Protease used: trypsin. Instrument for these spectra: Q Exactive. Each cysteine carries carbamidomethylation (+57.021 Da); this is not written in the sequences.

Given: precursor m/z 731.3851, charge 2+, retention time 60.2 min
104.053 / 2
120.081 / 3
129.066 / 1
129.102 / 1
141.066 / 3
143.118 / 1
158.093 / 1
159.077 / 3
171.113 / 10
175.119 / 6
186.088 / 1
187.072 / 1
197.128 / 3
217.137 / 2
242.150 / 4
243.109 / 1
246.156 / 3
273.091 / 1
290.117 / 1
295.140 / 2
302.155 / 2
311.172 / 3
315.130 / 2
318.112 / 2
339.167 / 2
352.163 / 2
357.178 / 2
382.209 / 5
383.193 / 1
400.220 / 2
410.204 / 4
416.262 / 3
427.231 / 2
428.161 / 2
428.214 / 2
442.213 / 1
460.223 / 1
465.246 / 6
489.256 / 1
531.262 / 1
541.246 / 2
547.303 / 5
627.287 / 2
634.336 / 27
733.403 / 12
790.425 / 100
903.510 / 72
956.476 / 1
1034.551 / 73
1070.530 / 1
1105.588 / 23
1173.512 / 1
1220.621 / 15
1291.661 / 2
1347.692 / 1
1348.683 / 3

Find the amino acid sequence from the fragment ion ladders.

The precursor has m/z 731.3851 and charge 2+, which gives a neutral mass of 1460.756 Da.

In the y series, reading runs from the C-terminus and begins at water plus a proton (19.018):
y1 175.119: +156.101 = R
y2 246.156: +71.037 = A
y4 416.262: +170.106 = a gap consistent with A + V, or G + L/I
y5 547.303: +131.041 = M
y6 634.336: +87.033 = S
y7 733.403: +99.067 = V
y8 790.425: +57.022 = G
y9 903.510: +113.085 = L/I
y10 1034.551: +131.041 = M
y11 1105.588: +71.037 = A
y12 1220.621: +115.033 = maybe D
y13 1291.661: +71.040 = A
y14 1348.683: +57.022 = G
Subtracting the last y ion from MH+: 113.08 = L/I

Start at 1.007 (a proton) and follow the b series from the N-terminus:
b2 171.113: +170.106 = a gap consistent with A + V, or G + L/I
b3 242.150: +71.037 = A
b4 357.178: +115.028 = maybe D
b5 428.214: +71.036 = A

Together the steps give LGA(115.028 Da)AMLGVSM(170.106 Da)AR, with each open stretch written as its mass. Each L may be isoleucine.

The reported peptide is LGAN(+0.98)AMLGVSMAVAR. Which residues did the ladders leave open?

115.028 Da is N(+0.98), whose residues add up to 115.027.
170.106 Da is AV, whose residues add up to 170.106.
Its calculated mass is 1460.748 Da, and the precursor gives 1460.756.

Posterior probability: 99%
Peaks accounted for: 104.053 [imm. M], 129.066 [internal-GA], 143.118 [a2], 158.093 [y1-NH3], 159.077 [internal-AN(+0.98)-CO], 171.113 [b2], 175.119 [y1], 187.072 [internal-AN(+0.98)], 242.150 [b3], 246.156 [y2], 290.117 [internal-SMA], 302.155 [internal-MLG], 315.130 [internal-GAN(+0.98)A], 318.112 [internal-N(+0.98)AM], 339.167 [b4-H2O], 357.178 [b4], 400.220 [a5], 410.204 [b5-H2O], 416.262 [y4], 428.214 [b5], 541.246 [b6-H2O], 547.303 [y5], 634.336 [y6], 733.403 [y7], 790.425 [y8], 903.510 [y9], 1034.551 [y10], 1105.588 [y11], 1220.621 [y12], 1291.661 [y13], 1348.683 [y14]